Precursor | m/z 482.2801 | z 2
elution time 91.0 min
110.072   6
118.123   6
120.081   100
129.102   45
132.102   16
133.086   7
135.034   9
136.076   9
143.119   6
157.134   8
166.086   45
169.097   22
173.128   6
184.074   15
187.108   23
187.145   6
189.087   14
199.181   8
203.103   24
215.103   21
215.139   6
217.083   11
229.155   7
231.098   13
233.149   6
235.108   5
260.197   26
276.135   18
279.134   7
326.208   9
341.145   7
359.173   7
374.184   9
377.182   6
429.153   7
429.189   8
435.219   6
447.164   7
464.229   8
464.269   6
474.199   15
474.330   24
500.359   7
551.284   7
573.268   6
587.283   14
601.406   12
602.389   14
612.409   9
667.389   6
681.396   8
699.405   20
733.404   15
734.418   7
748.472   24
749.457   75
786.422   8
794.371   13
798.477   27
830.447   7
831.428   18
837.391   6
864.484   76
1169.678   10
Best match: VDFQTLKL 99%
Precursor error: +2.0 ppm
Cleavages seen: 6 of 7
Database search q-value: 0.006
Protein: DNA replication licensing factor MCM5 (MCM5, P33992)
Location: 222-229
Taxon: Homo sapiens
Observed mass: 962.546 Da
Order taken from the database: T5-L6
Ions assigned: 120.081 -> imm(F), 132.102 -> y1, 187.108 -> a2, 215.103 -> b2, 229.155 -> y4-NH3^2+, 260.197 -> y2, 359.173 -> int FQT-H2O, 377.182 -> int FQT, 474.330 -> y4, 573.268 -> b5-H2O, 602.389 -> y5, 749.457 -> y6, 864.484 -> y7

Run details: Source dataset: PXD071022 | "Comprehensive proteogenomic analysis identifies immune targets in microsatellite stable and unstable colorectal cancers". The sample was taken from Homo sapiens. Conditions of this sample: material: primary tumor tissue (colon); clinical group: colorectal adenocarcinoma; extract: HLA class I peptides (W6/32 immunoprecipitation). There was no protease digestion in this experiment. Measurements were performed with Orbitrap Ascend as the instrument.